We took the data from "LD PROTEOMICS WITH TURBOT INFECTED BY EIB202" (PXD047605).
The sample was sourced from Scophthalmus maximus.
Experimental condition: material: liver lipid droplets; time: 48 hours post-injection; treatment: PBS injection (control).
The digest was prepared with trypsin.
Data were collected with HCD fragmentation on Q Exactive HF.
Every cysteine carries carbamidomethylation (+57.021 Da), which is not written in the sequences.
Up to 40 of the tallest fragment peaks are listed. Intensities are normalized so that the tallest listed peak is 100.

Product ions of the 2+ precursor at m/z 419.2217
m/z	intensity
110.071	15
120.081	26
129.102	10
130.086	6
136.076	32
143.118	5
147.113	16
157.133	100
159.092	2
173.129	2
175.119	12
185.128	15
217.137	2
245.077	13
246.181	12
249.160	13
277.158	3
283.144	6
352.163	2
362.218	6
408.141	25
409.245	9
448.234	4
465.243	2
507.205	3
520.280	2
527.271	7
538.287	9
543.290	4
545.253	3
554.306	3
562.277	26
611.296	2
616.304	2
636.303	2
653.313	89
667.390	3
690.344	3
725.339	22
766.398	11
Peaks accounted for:
147.113  y1
246.181  y2
409.245  y3
538.287  y4
653.313  y5
766.398  y6
185.128  b2
129.102  y1-H2O
130.086  y1-NH3
520.280  y4-H2O
157.133  a2
245.077  int. DE
408.141  int. DEY
507.205  int. DEYV
136.076  immonium Y
Suggested sequence: AIDEYVK
Posterior probability: 99%
PTMs: none
Molecular formula: C38H60N8O13
Error: +1.0 ppm
Explained intensity: 66%
Cleavages seen: 6 of 6
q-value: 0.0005
Observed mass: 836.429 Da